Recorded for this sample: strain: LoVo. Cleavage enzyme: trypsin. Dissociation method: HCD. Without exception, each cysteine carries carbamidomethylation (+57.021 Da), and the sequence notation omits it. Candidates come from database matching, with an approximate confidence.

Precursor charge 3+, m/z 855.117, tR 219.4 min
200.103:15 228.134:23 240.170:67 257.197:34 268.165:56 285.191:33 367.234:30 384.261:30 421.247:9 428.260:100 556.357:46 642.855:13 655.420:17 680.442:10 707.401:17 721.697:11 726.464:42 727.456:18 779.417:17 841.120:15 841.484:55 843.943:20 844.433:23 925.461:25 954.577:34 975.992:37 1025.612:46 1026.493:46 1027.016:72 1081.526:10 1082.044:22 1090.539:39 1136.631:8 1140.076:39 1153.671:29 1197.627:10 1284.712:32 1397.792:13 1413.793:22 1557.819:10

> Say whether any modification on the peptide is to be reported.
Yes, the peptide has carbamylation on the N-terminus.

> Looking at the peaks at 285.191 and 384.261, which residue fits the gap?
The match is valine (V): gap 99.070, residue mass 99.068.

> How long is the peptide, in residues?
It has 22 residues.

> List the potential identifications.
- [Carbamyl]-KLVQTTYECLMQAIDAVKPGVR [near certain]

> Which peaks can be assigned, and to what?
y4 at 428.260, b2-NH3 at 268.165, y8 at 841.484, y5 at 556.357, y10 at 1025.612, y7 at 726.464, y20^2+ at 1140.076, y19^2+ at 1090.539, y17^2+ at 975.992, y9 at 954.577, a2 at 257.197, b2 at 285.191, y12 at 1284.712, b3-NH3 at 367.234, b3 at 384.261, y11 at 1153.671, y16^2+ at 925.461, internal VQ at 228.134, y19-NH3^2+ at 1082.044, y15^2+ at 843.943, y14^2+ at 779.417, y6 at 655.420, internal QA at 200.103, y13 at 1397.792, y12^2+ at 642.855, y19-H2O^2+ at 1081.526, y14 at 1557.819, y8^2+ at 421.247, y11-NH3 at 1136.631

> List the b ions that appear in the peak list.
b2 and b3.

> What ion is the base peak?
m/z 428.260 represents y4, namely the last 4 residues (PGVR), charge 1+.

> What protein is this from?
Methionine aminopeptidase 1 (METAP1, P53582), residues 247 to 268.